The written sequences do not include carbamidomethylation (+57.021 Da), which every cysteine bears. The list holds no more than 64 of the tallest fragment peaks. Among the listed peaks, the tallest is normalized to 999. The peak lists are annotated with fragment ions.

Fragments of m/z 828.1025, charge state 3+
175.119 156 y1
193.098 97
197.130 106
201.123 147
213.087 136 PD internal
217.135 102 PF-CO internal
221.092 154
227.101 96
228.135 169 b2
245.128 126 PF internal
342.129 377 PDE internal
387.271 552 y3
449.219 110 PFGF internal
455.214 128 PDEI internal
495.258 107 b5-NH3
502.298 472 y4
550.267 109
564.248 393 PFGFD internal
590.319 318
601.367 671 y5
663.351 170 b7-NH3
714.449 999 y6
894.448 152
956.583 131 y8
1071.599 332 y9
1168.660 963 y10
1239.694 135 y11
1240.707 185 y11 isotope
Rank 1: LNIGNPAPFGFDAPDEILVDVIR 90%
Modified residues: none | Precursor error: -1.9 ppm | Matched intensity: 84% | Backbone bonds with an ion: 10 of 22 | Residues the ladder does not order: L1-N2, I3-D12, E16-I17, V21-I22

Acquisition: Proteolysis was carried out with trypsin. Instrument and fragmentation method: Q Exactive HF, HCD.